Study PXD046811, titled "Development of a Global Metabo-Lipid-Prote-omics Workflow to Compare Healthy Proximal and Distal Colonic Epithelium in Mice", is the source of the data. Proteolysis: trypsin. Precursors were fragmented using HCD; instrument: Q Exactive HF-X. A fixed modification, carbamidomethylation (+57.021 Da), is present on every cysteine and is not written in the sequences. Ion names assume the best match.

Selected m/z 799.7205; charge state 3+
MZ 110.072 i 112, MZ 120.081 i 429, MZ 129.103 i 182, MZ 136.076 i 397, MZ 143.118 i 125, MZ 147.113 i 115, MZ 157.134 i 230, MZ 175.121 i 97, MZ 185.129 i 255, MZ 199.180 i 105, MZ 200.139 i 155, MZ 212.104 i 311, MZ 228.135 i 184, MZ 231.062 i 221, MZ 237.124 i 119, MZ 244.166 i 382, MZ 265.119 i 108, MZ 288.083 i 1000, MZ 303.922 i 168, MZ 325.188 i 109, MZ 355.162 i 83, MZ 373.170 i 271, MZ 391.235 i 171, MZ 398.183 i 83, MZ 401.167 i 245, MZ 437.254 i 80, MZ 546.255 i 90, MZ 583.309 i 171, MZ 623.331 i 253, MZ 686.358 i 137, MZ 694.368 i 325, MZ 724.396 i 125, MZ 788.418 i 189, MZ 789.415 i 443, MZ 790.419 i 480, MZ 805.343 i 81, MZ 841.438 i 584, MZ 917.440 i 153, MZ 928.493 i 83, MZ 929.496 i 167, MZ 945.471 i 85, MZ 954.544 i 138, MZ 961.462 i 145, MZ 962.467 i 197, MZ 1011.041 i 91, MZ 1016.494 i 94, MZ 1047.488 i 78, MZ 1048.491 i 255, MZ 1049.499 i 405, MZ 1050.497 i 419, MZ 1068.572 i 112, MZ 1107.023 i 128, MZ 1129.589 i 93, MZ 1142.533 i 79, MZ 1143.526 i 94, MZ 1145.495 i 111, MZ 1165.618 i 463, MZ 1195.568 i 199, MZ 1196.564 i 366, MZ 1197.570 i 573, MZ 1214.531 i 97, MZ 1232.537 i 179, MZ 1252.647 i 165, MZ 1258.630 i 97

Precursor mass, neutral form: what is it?
(m/z − 1.00728) × 3 = 2396.140 Da.

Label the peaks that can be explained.
y6 841.438, y9 1165.618, immonium F 120.081, immonium Y 136.076, y5 694.368, b2 185.129, y4 623.331, a2 157.134, b11 1232.537, y9^2 583.309, y10 1252.647, y18^2 1107.023, y8 1068.572, immonium H 110.072, b10 1145.495, int. PNI 325.188, y1 175.121, b11-H2O 1214.531, y17-H2O^2 1016.494, y16^2 945.471, y3 437.254, y19^2 1142.533

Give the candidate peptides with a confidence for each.
IAYCTADHNVSPNIFAWVYR
Confidence: 0.99
Other possibilities: -

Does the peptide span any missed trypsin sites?
It has none.

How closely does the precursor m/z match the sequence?
The theoretical value, m/z 799.7197, yields a relative error of +1.0 ppm.

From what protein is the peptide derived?
PTB-containing, cubilin and LRP1-interacting protein (Pid1, Q3UBG2), residues 133 to 152.